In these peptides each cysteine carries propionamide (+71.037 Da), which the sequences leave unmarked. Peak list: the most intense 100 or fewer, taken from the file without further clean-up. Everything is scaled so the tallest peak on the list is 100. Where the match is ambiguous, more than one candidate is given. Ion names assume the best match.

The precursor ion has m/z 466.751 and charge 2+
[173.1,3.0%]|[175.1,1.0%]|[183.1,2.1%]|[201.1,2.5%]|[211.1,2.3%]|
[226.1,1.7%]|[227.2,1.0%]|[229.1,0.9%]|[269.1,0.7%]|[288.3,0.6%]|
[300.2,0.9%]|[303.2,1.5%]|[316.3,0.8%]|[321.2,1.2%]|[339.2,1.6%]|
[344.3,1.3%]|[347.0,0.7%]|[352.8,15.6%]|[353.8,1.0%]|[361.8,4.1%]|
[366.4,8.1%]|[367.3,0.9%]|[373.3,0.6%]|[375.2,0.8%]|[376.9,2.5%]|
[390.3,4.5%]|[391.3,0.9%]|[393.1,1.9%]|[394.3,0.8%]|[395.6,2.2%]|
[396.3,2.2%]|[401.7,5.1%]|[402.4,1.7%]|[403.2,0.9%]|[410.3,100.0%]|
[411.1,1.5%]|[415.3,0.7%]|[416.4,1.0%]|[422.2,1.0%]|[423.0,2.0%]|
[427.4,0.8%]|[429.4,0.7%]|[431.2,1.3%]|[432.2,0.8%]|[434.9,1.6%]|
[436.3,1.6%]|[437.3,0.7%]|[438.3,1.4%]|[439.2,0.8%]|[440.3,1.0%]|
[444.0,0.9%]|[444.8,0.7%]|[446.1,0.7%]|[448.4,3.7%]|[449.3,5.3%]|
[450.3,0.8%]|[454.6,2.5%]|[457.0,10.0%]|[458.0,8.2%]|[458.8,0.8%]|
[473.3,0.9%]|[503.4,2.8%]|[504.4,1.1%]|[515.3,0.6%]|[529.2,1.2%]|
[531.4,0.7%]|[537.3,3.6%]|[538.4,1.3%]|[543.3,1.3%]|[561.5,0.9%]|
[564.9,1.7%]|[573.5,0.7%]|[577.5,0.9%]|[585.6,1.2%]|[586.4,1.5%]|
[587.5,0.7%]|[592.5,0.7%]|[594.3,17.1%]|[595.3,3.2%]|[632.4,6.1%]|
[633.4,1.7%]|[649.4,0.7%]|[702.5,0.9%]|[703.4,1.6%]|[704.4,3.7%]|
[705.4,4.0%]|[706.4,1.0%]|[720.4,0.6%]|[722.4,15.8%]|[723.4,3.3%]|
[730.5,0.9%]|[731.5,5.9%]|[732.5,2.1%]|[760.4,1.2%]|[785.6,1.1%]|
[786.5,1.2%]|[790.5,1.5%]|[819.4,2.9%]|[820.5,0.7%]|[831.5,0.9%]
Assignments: 183.1 (a2) | 211.1 (b2) | 352.8 (y6-H2O++) | 361.8 (y6++) | 390.3 (y3) | 391.3 (y3 M+1) | 396.3 (b4) | 410.3 (y7++) | 537.3 (y4) | 538.4 (y4 M+1) | 594.3 (y5) | 595.3 (y5 M+1) | 704.4 (y6-H2O) | 705.4 (y6-NH3) | 706.4 (y6-NH3 M+1) | 722.4 (y6) | 723.4 (y6 M+1) | 819.4 (y7) | 820.5 (y7 M+1)
Peptide: LPQGFSQR (confidence 99%)
Formula: C41H65N13O12
Explained intensity: 57%
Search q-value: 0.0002
Neutral mass: 931.487 Da

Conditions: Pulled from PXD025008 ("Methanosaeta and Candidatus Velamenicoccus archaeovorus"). Sample conditions: run type: fraction series; organism: Methanosaeta and Candidatus Velamenicoccus archaeovorus (enrichment culture); material: cells; medium: methanogenic medium with limonene as carbon source; extract: 10 000 S pellet (10kS cells); fraction: gel slice 02. Proteolysis was carried out with trypsin. Run on LTQ Orbitrap Velos, fragmented with CID. Fragment tolerance: 0.5 m/z.